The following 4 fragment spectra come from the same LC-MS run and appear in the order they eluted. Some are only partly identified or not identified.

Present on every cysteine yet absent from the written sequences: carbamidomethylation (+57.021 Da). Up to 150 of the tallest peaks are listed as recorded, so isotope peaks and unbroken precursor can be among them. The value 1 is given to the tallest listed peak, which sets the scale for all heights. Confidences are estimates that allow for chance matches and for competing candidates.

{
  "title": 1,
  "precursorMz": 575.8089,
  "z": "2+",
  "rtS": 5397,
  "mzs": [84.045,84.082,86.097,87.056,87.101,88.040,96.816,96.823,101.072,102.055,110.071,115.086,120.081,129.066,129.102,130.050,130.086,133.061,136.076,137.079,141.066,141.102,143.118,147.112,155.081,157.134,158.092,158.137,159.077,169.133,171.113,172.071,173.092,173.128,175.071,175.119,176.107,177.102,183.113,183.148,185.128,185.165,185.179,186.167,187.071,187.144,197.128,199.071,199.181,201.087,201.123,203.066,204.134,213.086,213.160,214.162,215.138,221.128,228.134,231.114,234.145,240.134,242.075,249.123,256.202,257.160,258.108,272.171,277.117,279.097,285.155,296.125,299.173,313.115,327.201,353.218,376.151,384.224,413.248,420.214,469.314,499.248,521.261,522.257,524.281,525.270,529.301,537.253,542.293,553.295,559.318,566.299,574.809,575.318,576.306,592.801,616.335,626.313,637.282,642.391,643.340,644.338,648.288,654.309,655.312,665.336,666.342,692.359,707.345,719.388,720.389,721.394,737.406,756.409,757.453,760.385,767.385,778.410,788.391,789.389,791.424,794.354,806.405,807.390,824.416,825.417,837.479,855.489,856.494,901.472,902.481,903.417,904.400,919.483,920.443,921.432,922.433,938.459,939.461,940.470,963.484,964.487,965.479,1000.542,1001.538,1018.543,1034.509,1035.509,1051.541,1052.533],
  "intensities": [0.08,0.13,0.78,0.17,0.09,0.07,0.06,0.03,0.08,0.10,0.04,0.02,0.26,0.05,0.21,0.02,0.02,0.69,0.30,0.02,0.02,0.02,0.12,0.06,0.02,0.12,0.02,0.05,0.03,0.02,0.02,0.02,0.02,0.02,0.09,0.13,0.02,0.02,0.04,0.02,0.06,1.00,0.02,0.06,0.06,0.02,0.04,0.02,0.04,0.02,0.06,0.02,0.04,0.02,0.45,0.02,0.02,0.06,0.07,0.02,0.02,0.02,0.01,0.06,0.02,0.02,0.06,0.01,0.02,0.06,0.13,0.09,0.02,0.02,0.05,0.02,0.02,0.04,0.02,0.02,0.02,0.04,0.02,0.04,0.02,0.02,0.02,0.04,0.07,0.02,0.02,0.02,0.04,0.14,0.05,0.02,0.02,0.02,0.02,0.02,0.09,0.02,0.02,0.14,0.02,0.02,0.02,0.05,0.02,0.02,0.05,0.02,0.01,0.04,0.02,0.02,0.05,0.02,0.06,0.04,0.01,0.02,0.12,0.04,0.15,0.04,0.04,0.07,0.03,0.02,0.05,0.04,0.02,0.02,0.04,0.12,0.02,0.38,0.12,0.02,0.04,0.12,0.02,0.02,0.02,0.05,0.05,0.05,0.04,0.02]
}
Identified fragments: 133.061 (y1) | 296.125 (y2) | 654.309 (y5) | 767.385 (y6) | 824.416 (y7) | 938.459 (y8) | 1051.541 (y9) | 213.160 (b2) | 327.201 (b3) | 384.224 (b4) | 855.489 (b8) | 1018.543 (b9) | 279.097 (y2-NH3) | 637.282 (y5-NH3) | 806.405 (y7-H2O) | 807.390 (y7-NH3) | 920.443 (y8-H2O) | 921.432 (y8-NH3) | 1034.509 (y9-NH3) | 837.479 (b8-H2O) | 1000.542 (b9-H2O) | 185.165 (a2) | 143.118 (GL-CO internal) | 171.113 (GL internal) | 172.071 (NG internal) | 228.134 (LN internal) | 285.155 (LNG internal) | 413.248 (NGLK internal) | 522.257 (KETY internal) | 84.045 (immonium E-H2O) | 84.082 (immonium K-NH3) | 86.097 (immonium L/I) | 87.056 (immonium N) | 102.055 (immonium E) | 136.076 (immonium Y) | 87.101 (immonium L/I M+1) | 137.079 (immonium Y M+1) | 186.167 (a2 M+1) | 214.162 (b2 M+1) | 655.312 (y5 M+1) | 825.417 (y7 M+1) | 856.494 (b8 M+1) | 922.433 (y8-NH3 M+1) | 939.461 (y8 M+1) | 940.470 (y8 M+2) | 1001.538 (b9-H2O M+1) | 1035.509 (y9-NH3 M+1)
First choice: VLNGLKETYN
Match probability: 0.99
Modified residues: none | Formula: C51H83N13O17 | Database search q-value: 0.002 | Cleavage: one end was not made by the enzyme

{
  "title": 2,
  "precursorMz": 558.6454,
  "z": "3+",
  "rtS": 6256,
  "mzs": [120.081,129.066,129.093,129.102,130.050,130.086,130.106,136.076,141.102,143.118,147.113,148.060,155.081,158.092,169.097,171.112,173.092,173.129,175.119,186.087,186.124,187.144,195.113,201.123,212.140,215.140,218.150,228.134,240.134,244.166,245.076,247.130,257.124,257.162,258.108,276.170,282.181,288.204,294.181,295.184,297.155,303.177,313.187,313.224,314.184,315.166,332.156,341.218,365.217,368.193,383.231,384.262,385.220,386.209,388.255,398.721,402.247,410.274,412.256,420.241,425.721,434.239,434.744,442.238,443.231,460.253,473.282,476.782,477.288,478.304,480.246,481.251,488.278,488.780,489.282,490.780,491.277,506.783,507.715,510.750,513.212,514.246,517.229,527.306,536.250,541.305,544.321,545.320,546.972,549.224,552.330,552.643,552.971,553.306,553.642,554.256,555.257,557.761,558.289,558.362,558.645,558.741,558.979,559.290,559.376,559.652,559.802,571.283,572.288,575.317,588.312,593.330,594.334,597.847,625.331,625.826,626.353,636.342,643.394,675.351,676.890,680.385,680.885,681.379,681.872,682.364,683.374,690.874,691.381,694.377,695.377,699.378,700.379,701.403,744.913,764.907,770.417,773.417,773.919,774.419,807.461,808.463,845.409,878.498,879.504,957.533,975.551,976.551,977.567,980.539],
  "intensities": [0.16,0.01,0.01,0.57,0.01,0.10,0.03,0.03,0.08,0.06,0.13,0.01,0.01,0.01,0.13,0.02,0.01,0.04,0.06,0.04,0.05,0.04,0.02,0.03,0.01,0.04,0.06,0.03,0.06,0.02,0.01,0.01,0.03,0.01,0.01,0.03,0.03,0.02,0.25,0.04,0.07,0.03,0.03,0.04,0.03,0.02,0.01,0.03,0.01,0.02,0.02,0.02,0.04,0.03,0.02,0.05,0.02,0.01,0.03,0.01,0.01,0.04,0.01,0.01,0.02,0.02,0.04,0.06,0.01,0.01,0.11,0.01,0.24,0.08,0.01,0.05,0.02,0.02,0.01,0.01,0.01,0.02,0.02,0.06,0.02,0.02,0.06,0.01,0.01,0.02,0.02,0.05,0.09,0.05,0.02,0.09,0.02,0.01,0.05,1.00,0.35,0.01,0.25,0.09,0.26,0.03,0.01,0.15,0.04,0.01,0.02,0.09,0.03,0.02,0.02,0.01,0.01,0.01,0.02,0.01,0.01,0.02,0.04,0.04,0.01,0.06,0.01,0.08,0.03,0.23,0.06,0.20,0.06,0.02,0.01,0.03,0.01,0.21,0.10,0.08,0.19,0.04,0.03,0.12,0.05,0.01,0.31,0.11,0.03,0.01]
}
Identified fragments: 147.113 (y1) | 294.181 (y2) | 480.246 (y4) | 593.330 (y5) | 694.377 (y6) | 807.461 (y7) | 878.498 (y8) | 975.551 (y9) | 488.278 (y9 2+) | 552.330 (y10 2+) | 680.885 (y13 2+) | 744.913 (y14 2+) | 773.417 (y15 2+) | 186.124 (b2) | 314.184 (b3) | 385.220 (b4) | 442.238 (b5) | 571.283 (b6) | 699.378 (b7) | 398.721 (b8 2+) | 434.239 (b9 2+) | 490.780 (b10 2+) | 541.305 (b11 2+) | 597.847 (b12 2+) | 626.353 (b13 2+) | 690.874 (b14 2+) | 129.102 (y1-H2O) | 130.086 (y1-NH3) | 276.170 (y2-H2O) | 575.317 (y5-H2O) | 957.533 (y9-H2O) | 764.907 (y15-NH3 2+) | 169.097 (b2-NH3) | 297.155 (b3-NH3) | 368.193 (b4-NH3) | 554.256 (b6-NH3) | 425.721 (b9-NH3 2+) | 681.872 (b14-H2O 2+) | 552.643 (precursor-H2O 3+) | 552.971 (precursor-NH3 3+) | 558.645 (precursor 3+) | 129.066 (AG internal) | 143.118 (IG-CO internal) | 158.092 (GQ-CO internal) | 171.112 (IG internal) | 186.087 (GQ internal) | 187.144 (LT-CO internal) | 215.140 (LT internal) | 257.124 (GQA internal) | 258.108 (AGQ(deam) internal) | 282.181 (PAL internal) | 315.166 (GQ(deam)K internal) | 383.231 (PALT internal) | 410.274 (KPAL internal) | 120.081 (immonium F) | 130.106 (y1-H2O M+1) | 295.184 (y2 M+1) | 434.744 (b9 2+ M+1) | 481.251 (y4 M+1) | 488.780 (y9 2+ M+1) | 489.282 (y9 2+ M+2) | 491.277 (b10 2+ M+1) | 553.306 (precursor-NH3 3+ M+1) | 553.642 (precursor-NH3 3+ M+2) | 555.257 (b6-NH3 M+1) | 558.979 (precursor 3+ M+1) | 572.288 (b6 M+1) | 594.334 (y5 M+1) | 691.381 (b14 2+ M+1) | 695.377 (y6 M+1) | 700.379 (b7 M+1) | 773.919 (y15 2+ M+1) | 774.419 (y15 2+ M+2) | 808.463 (y7 M+1) | 879.504 (y8 M+1) | 976.551 (y9 M+1)
First choice: KGQAGQ(deam)KPALTIGEFK
Match probability: 0.65
Also possible: KGQ(deam)AGQKPALTIGEFK - 0.30
The site of the modification is ambiguous.

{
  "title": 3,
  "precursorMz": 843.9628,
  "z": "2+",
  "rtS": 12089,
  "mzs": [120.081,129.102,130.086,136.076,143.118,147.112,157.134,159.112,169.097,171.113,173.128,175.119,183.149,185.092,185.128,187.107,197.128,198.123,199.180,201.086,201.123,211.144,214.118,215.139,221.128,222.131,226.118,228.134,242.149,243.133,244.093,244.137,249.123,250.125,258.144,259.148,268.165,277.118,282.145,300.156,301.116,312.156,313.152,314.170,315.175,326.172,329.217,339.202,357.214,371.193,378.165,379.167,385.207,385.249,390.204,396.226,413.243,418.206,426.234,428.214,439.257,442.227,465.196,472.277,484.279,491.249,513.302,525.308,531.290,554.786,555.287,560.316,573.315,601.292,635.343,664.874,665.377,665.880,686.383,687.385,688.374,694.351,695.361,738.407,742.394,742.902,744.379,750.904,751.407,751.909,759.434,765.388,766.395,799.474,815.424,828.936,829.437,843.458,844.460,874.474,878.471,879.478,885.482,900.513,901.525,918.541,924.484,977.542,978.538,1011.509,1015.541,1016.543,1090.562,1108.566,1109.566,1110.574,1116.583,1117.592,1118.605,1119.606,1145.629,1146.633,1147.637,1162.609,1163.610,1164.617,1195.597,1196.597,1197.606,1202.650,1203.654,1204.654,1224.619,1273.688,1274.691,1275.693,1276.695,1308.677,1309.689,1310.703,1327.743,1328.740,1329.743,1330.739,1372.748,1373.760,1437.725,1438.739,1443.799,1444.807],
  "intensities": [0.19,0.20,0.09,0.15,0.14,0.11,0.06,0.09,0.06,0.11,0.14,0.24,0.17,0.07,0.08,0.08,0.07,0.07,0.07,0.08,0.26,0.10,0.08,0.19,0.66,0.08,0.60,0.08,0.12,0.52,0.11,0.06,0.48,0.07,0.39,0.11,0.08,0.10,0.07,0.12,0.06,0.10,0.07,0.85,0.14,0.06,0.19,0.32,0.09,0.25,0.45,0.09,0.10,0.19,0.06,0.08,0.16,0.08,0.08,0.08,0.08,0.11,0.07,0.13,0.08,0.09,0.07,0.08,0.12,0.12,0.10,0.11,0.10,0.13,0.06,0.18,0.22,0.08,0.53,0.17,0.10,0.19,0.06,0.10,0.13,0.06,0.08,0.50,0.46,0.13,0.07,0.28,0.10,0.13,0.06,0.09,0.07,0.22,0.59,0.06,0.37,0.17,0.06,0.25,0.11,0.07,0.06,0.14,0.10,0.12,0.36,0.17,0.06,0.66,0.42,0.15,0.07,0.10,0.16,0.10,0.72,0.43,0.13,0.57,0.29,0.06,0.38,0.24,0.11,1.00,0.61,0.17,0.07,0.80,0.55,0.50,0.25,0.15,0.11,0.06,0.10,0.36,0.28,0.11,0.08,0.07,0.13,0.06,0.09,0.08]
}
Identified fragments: 175.119 (y1) | 418.206 (y3) | 531.290 (y4) | 694.351 (y5) | 765.388 (y6) | 878.471 (y7) | 977.542 (y8) | 1145.629 (y10) | 573.315 (y10 2+) | 1202.650 (y11) | 1273.688 (y12) | 1372.748 (y13) | 1443.799 (y14) | 243.133 (b2) | 314.170 (b3) | 413.243 (b4) | 484.279 (b5) | 215.139 (a2) | 843.458 (precursor 2+) | 226.118 (AGP internal) | 228.134 (VAG internal) | 242.149 (AVA internal) | 268.165 (PAV internal) | 282.145 (EAV-H2O internal) | 300.156 (EAV internal) | 371.193 (EAVA internal) | 136.076 (immonium Y) | 244.137 (b2 M+1) | 315.175 (b3 M+1) | 766.395 (y6 M+1) | 879.478 (y7 M+1) | 978.538 (y8 M+1) | 1146.633 (y10 M+1) | 1147.637 (y10 M+2) | 1203.654 (y11 M+1) | 1204.654 (y11 M+2) | 1274.691 (y12 M+1) | 1275.693 (y12 M+2) | 1276.695 (y12 M+3) | 1373.760 (y13 M+1) | 1444.807 (y14 M+1)
First choice: IEAVAGPAVLAYLNER via the M+1 peak
Match probability: 0.99
Modified residues: none | Formula: C76H124N20O23 | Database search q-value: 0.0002

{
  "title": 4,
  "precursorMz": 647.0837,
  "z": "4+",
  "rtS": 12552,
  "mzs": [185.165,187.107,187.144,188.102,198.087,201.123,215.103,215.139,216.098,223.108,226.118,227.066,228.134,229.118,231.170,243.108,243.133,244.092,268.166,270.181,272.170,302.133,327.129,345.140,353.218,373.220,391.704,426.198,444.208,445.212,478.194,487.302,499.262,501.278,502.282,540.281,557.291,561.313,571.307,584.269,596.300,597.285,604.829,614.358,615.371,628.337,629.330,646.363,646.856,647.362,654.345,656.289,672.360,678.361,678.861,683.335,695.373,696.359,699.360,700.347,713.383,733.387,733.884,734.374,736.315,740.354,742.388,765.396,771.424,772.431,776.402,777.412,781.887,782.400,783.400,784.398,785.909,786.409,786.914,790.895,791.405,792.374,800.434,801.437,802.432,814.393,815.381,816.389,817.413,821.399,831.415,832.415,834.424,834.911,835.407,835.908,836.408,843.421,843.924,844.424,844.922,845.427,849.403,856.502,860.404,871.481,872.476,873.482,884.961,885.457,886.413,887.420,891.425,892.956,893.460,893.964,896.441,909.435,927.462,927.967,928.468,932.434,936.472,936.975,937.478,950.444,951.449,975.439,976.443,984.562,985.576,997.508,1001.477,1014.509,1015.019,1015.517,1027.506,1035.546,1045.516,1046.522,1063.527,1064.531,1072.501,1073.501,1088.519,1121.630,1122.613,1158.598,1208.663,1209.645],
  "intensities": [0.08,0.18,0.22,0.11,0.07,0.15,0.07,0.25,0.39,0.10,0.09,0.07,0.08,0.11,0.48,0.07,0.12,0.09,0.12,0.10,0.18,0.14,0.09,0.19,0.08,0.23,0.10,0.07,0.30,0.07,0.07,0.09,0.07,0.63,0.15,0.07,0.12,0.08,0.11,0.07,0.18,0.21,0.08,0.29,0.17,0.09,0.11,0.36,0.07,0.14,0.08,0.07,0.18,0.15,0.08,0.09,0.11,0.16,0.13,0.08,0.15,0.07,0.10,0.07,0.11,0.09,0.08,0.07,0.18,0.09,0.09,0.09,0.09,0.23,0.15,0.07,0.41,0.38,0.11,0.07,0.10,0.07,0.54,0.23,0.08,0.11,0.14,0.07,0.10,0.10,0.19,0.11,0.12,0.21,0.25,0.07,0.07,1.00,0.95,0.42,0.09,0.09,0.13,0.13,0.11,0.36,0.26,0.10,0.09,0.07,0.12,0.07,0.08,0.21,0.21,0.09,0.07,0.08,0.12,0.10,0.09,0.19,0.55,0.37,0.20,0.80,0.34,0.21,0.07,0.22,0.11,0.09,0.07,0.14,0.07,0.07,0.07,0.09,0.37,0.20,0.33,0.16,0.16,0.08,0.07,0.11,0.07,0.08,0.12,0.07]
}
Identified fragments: 272.170 (y2) | 373.220 (y3) | 501.278 (y4) | 614.358 (y5) | 800.434 (y6) | 871.481 (y7) | 984.562 (y8) | 1121.630 (y9) | 561.313 (y9 2+) | 1208.663 (y10) | 604.829 (y10 2+) | 678.361 (y11 2+) | 742.388 (y12 2+) | 785.909 (y13 2+) | 843.421 (y14 2+) | 936.472 (y16 2+) | 216.098 (b2) | 345.140 (b3) | 444.208 (b4) | 557.291 (b5) | 713.383 (b7) | 1014.509 (b10) | 733.387 (y12-H2O 2+) | 733.884 (y12-NH3 2+) | 834.424 (y14-H2O 2+) | 834.911 (y14-NH3 2+) | 927.462 (y16-H2O 2+) | 198.087 (b2-H2O) | 327.129 (b3-H2O) | 426.198 (b4-H2O) | 596.300 (b6-H2O) | 597.285 (b6-NH3) | 695.373 (b7-H2O) | 696.359 (b7-NH3) | 782.400 (b8-H2O) | 792.374 (b15-NH3 2+) | 188.102 (a2) | 187.107 (VS internal) | 201.123 (EV-CO internal) | 215.103 (VD internal) | 229.118 (EV internal) | 270.181 (VLG internal) | 302.133 (SVD internal) | 478.194 (DSQF internal) | 499.262 (AWIQ internal) | 445.212 (b4 M+1) | 502.282 (y4 M+1) | 678.861 (y11 2+ M+1) | 783.400 (b8-H2O M+1) | 784.398 (b8-H2O M+2) | 786.409 (y13 2+ M+1) | 786.914 (y13 2+ M+2) | 801.437 (y6 M+1) | 835.407 (y14-NH3 2+ M+1) | 835.908 (y14-NH3 2+ M+2) | 836.408 (y14-NH3 2+ M+3) | 843.924 (y14 2+ M+1) | 844.424 (y14 2+ M+2) | 844.922 (y14 2+ M+3) | 927.967 (y16-H2O 2+ M+1) | 928.468 (y16-H2O 2+ M+2) | 936.975 (y16 2+ M+1) | 937.478 (y16 2+ M+2) | 1015.517 (b10 M+1)
First choice: NTEVLGVSVDSQFSHLAWIQTPR via the M+1 peak
Match probability: 0.99
Modified residues: none | Formula: C115H178N32O36 | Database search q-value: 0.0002

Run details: Recorded for this sample: organism: Synechococcus; treatment: uninfected. Enzyme used for proteolysis: trypsin. Instrument used: Q Exactive. Fragmentation used: HCD.